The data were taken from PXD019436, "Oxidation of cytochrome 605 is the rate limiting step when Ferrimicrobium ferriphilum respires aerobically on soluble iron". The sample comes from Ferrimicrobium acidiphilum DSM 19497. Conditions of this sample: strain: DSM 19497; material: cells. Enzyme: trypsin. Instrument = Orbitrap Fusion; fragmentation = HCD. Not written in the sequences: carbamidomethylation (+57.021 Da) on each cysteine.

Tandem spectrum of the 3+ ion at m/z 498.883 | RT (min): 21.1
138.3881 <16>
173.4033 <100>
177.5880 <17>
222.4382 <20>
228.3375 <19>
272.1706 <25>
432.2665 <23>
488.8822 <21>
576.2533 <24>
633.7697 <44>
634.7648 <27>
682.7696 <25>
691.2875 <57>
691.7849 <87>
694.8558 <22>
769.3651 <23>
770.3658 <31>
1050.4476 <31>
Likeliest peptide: IDDTDSDWDREK (confidence 90%)
Mods: none; Elemental formula: C61H91N17O27; Share of listed intensity explained: 44%; Cleavages seen: 4 of 11; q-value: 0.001; Organism: Ferrimicrobium acidiphilum; Specificity: one end was not made by the enzyme; Stretches of unproven order: D5-K12
Fragment matches: y11++ iso1 691.7849, y11++ 691.2875, y10++ 633.7697, y8 1050.4476, y11-NH3++ 682.7696, y9++ 576.2533